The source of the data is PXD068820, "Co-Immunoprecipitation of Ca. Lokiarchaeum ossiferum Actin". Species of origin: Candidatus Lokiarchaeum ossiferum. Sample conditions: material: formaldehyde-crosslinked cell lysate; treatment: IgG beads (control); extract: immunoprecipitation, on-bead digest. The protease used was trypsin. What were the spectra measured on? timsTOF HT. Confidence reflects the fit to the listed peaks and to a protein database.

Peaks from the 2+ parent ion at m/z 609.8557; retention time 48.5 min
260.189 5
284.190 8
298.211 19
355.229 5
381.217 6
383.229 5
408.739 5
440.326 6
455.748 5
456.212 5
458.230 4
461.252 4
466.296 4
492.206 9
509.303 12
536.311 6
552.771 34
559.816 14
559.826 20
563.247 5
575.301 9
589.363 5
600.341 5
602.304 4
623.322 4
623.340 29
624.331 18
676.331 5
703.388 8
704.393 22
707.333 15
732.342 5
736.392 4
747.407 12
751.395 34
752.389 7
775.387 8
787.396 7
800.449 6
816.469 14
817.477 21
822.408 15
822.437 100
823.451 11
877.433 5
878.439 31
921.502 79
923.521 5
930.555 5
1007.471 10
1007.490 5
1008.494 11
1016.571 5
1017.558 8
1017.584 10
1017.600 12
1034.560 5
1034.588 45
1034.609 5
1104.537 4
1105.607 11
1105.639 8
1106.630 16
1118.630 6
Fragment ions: 536.31 -> y4 | 623.34 -> y5 | 751.40 -> y6 | 822.44 -> y7 | 921.50 -> y8 | 461.25 -> y8^2+ | 1034.59 -> y9 | 1105.64 -> y10 | 298.21 -> b3 | 1016.57 -> y9-H2O | 1017.56 -> y9-NH3 | 492.21 -> internal-QSFE
Top candidate: IALVAQSFEIK
Confidence: very high, 99%
Calculated mass: 1217.7020 Da
Mass error: -4.2 ppm
Backbone bonds with an ion: 7 of 10
From protein: Thermosome subunit alpha (NEF87_004053, A0ABY6HW68)
Residues whose order the peaks leave open: F8-K11